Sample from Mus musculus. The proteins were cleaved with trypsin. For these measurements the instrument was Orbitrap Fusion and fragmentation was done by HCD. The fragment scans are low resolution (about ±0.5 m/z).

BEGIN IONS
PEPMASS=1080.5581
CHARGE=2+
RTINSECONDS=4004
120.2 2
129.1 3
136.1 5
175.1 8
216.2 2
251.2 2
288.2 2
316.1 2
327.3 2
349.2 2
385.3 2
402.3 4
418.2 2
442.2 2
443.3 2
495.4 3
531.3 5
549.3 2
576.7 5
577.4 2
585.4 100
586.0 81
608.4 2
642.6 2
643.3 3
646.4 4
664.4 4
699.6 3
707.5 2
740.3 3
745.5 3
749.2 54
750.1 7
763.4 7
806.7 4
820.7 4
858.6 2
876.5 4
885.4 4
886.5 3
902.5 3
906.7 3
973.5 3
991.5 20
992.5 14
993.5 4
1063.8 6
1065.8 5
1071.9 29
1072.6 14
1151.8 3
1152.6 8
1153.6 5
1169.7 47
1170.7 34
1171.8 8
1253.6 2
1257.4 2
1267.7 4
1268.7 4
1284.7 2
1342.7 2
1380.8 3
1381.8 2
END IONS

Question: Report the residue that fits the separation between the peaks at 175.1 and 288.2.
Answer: The difference is 113.1, which corresponds to leucine or isoleucine (L/I), residue mass 113.1.

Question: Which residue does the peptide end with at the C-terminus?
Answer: Arginine (R)

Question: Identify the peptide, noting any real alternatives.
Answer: GSGFSLDVIDGPISQRENLR (confidence 99%)

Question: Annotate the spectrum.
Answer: 175.1 -> y1 | 288.2 -> y2 | 349.2 -> b4 | 385.3 -> y3-NH3 | 402.3 -> y3 | 418.2 -> b5-H2O | 549.3 -> b6 | 585.4 -> y10++ | 646.4 -> b7-H2O | 664.4 -> b7 | 699.6 -> y12++ | 745.5 -> b8-H2O | 749.2 -> y13++ | 763.4 -> b8 | 876.5 -> b9 | 885.4 -> y7-NH3 | 886.5 -> y7-NH3 iso1 | 902.5 -> y7 | 906.7 -> y16++ | 973.5 -> b10-H2O | 991.5 -> b10 | 992.5 -> b10 iso1 | 1071.9 -> p-H2O++ | 1151.8 -> y10-H2O | 1152.6 -> y10-NH3 | 1153.6 -> y10-NH3 iso1 | 1169.7 -> y10 | 1170.7 -> y10 iso1 | 1267.7 -> y11-NH3 | 1268.7 -> y11-NH3 iso1 | 1284.7 -> y11 | 1380.8 -> y12-NH3 | 1381.8 -> y12-NH3 iso1